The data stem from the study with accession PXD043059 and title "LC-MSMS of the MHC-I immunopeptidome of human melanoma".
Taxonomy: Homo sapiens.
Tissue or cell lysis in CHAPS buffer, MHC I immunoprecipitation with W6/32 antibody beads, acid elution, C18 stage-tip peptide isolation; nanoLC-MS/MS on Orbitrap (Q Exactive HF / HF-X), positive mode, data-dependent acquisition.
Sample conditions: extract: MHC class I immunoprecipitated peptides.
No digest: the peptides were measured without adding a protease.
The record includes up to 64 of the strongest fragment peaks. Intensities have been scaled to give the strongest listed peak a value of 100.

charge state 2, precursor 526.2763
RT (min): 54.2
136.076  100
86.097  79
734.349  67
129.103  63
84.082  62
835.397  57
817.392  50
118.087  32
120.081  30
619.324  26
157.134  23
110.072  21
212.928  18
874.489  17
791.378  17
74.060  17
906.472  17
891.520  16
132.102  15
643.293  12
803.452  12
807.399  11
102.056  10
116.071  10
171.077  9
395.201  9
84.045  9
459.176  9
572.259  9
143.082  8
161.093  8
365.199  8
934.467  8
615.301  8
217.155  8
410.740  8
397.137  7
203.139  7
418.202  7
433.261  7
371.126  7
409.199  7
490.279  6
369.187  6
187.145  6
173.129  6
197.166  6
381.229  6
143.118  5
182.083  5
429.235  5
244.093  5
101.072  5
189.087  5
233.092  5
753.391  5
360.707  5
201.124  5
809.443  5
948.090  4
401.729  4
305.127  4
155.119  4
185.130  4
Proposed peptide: RLYGEDTVV
P(correct): 99%
PTMs: none
Chemical formula: C46H74N12O16
Monoisotopic mass: 1050.5346 Da
Precursor mass error: +3.3 ppm
From protein: Inositol hexakisphosphate kinase 2 (IP6K2, Q9UHH9)
Protein positions: 390-398
Neutral mass: 1050.538 Da
Residues whose order the peaks leave open: R1-Y3
Annotation:
y1: 118.087
y2: 217.155
b3: 433.261
b4: 490.279
b5: 619.324
b6: 734.349
b7: 835.397
b7²⁺: 418.202
b8: 934.467
b7-H2O: 817.392
b7-H2O²⁺: 409.199
a7: 807.399
a8: 906.472
TV-CO internal: 173.129
TV internal: 201.124
imm. T: 74.060
imm. E-H2O: 84.045
imm. L/I: 86.097
imm. E: 102.056
imm. Y: 136.076